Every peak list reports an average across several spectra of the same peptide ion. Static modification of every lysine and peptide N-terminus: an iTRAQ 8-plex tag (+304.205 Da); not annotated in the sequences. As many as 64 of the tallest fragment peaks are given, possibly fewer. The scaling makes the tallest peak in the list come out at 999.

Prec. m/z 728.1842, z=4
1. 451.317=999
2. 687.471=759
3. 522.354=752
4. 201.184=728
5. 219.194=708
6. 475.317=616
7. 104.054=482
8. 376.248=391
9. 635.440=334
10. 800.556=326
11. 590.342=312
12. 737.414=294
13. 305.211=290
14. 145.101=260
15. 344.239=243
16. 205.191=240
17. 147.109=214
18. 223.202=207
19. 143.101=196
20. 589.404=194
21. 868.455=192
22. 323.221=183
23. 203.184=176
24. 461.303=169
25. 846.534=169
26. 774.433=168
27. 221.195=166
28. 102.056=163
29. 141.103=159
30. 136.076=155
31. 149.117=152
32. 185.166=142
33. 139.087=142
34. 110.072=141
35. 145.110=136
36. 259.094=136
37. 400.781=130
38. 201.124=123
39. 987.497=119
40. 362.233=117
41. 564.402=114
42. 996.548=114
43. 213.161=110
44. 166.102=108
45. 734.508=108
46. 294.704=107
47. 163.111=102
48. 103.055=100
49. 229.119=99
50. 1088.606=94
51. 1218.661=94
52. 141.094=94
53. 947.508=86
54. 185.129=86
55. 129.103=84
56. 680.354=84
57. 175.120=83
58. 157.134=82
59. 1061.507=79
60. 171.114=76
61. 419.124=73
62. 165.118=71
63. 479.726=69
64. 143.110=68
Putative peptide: AVIVIMGDDPKEDLAVLAK
Conf.: very high
Alternatives: nothing close
Modified residues: only the fixed ones | Molecular formula: C110[13C]21H225N30[15N]3O37S | Calculated mass: 2908.7075 Da | Protein match: Inner membrane lipoprotein DcrB (dcrB, P0AEE1) | Protein positions: 83-101
Ion assignments:
m/z 451.317: y1
m/z 522.354: y2
m/z 635.440: y3
m/z 734.508: y4
m/z 846.534: y10(2+)
m/z 376.248: b1
m/z 475.317: b2
m/z 687.471: b4
m/z 800.556: b5
m/z 1218.661: b9
m/z 996.548: b13(2+)
m/z 1088.606: b15(2+)
m/z 419.124: int. MGDD
m/z 774.433: int. DPKE
m/z 102.056: Imm-E
m/z 104.054: Imm-M
m/z 305.211: cleaved tag

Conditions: The origin of the sample is Escherichia coli. Spectra were acquired by HCD fragmentation.